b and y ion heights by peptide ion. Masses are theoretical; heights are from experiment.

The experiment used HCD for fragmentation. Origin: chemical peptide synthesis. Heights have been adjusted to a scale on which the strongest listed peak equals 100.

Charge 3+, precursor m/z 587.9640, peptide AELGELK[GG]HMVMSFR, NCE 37
1) 175.119|17% = y1
2) 201.087|56% = b2
3) 314.171|2% = b3
4) 322.187|4% = y2
5) 409.219|18% = y3
6) 454.217|16% = y7²⁺
7) 540.260|39% = y4
8) 575.286|25% = y8²⁺
9) 631.828|15% = y9²⁺
10) 639.328|45% = y5
11) 696.350|11% = y10²⁺
12) 724.860|42% = y11²⁺
13) 770.369|62% = y6
14) 781.403|20% = y12²⁺
15) 907.428|100% = y7
16) 1149.566|18% = y8
17) 1262.650|5% = y9

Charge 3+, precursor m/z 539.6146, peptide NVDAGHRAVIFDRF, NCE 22
1) 166.086|4% = y1
2) 214.119|22% = b2
3) 322.187|2% = y2
4) 329.146|4% = b3
5) 375.686|1% = b7²⁺
6) 400.183|1% = b4
7) 411.204|3% = b8²⁺
8) 460.738|8% = b9²⁺
9) 512.290|2% = y8²⁺
10) 517.281|4% = b10²⁺
11) 580.820|3% = y9²⁺
12) 584.283|3% = y4
13) 609.331|11% = y10²⁺
14) 644.849|16% = y11²⁺
15) 697.367|4% = y5
16) 702.363|100% = y12²⁺
17) 751.897|3% = y13²⁺

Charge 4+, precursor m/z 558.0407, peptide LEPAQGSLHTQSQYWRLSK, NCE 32
1) 147.113|14% = y1
2) 234.145|7% = y2
3) 243.134|81% = b2
4) 347.229|3% = y3
5) 426.740|3% = y6²⁺
6) 478.581|7% = y11³⁺
7) 503.330|11% = y4
8) 534.285|9% = y8²⁺
9) 539.282|5% = b5
10) 545.286|5% = y13³⁺
11) 564.294|24% = y14³⁺
12) 598.315|3% = y9²⁺
13) 606.980|13% = y15³⁺
14) 625.312|7% = b12²⁺
15) 630.659|18% = y16³⁺
16) 648.838|32% = y10²⁺
17) 663.010|99% = y17³⁺
18) 689.409|24% = y5
19) 717.368|25% = y11²⁺
20) 773.910|11% = y12²⁺
21) 817.426|14% = y13²⁺
22) 845.937|100% = y14²⁺
23) 852.473|28% = y6
24) 863.913|3% = b15²⁺
25) 909.966|50% = y15²⁺
26) 945.484|73% = y16²⁺
27) 980.531|12% = y7
28) 1067.563|21% = y8
29) 1195.622|12% = y9
30) 1296.670|20% = y10
31) 1433.728|4% = y11

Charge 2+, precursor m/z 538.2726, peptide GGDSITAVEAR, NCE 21
1) 115.050|1% = b2
2) 175.119|1% = y1
3) 230.077|5% = b3
4) 246.156|5% = y2
5) 317.109|13% = b4
6) 375.199|14% = y3
7) 423.738|1% = y8²⁺
8) 430.193|22% = b5
9) 474.267|18% = y4
10) 481.251|2% = y9²⁺
11) 531.241|7% = b6
12) 545.304|26% = y5
13) 602.278|5% = b7
14) 646.352|100% = y6
15) 701.346|4% = b8
16) 759.436|12% = y7
17) 830.389|1% = b9
18) 846.468|5% = y8

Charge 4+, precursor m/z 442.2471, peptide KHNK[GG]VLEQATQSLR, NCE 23
1) 175.119|6% = y1
2) 188.121|2% = y3²⁺
3) 252.150|3% = y4²⁺
4) 266.161|3% = b2
5) 288.203|5% = y2
6) 302.674|16% = y5²⁺
7) 311.675|5% = b4²⁺
8) 361.209|14% = b5²⁺
9) 364.537|13% = b8³⁺
10) 375.235|57% = y3
11) 380.204|3% = b3
12) 388.216|7% = b9³⁺
13) 417.751|9% = b6²⁺
14) 421.898|17% = b10³⁺
15) 482.272|24% = b7²⁺
16) 503.294|100% = y4
17) 523.285|1% = y9²⁺
18) 546.301|65% = b8²⁺
19) 572.820|6% = y10²⁺
20) 581.820|64% = b9²⁺
21) 604.341|43% = y5
22) 622.342|2% = b4
23) 632.344|10% = b10²⁺
24) 675.378|8% = y6
25) 721.410|4% = b5
26) 834.494|2% = b6
27) 963.537|2% = b7

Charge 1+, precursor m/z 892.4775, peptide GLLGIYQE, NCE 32
1) 171.113|16% = b2
2) 276.119|26% = y2
3) 284.197|30% = b3
4) 341.218|100% = b4
5) 439.182|29% = y3
6) 454.302|18% = b5
7) 617.366|7% = b6
8) 722.372|4% = y6
9) 745.424|2% = b7

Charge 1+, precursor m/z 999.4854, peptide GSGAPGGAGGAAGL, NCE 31
1) 260.160|2% = y3
2) 273.119|2% = b4
3) 370.172|2% = b5
4) 445.241|5% = y6
5) 484.215|6% = b7
6) 516.278|4% = y7
7) 555.252|12% = b8
8) 573.299|6% = y8
9) 612.274|7% = b9
10) 630.321|4% = y9
11) 669.295|7% = b10
12) 727.373|100% = y10
13) 740.332|16% = b11
14) 798.410|3% = y11
15) 811.369|14% = b12
16) 855.432|2% = y12
17) 868.391|5% = b13